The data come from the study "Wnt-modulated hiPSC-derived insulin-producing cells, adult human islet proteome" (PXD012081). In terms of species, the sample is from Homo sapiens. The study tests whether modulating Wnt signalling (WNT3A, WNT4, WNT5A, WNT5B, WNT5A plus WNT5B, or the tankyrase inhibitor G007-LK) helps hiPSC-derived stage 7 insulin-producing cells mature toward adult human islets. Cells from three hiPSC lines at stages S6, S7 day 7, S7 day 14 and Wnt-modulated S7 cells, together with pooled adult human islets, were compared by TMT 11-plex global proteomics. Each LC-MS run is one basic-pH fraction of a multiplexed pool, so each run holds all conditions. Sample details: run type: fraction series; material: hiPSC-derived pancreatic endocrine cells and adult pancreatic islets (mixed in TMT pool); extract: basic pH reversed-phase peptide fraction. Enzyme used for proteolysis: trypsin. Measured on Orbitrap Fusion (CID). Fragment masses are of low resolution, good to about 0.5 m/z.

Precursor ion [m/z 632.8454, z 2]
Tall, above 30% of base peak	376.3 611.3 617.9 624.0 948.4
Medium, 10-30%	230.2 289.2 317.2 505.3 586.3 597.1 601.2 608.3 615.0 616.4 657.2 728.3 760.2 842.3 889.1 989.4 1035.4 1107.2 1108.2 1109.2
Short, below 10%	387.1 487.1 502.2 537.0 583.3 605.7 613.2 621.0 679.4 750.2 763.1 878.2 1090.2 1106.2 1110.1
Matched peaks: y4+ (537.0), y5+ +A (608.3), y6+ +A (679.4), y7+ +A (750.2), y9+ +PT (948.4), b1+ +[+229.1629]-S (317.2), b4+ +PTA (586.3), b5+ +A (657.2), b6+ +A (728.3), b7+ +N (842.3), b8+ +F (989.4), a1+ (289.2), a3+ (487.1), prec-H2O++ (624.0)
Interpretation: [+229.1629]-SPTAAANFTR (0.99)
PTMs: a TMT 6/10/11-plex tag on the N-terminus
Monoisotopic mass: 1263.6774 Da
Bonds covered: 7 of 9
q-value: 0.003
Protein: Proteasome subunit beta type-2 (PSMB2, P49721)
Location: 76-85
Protein's organism: Homo sapiens
Observed mass: 1263.676 Da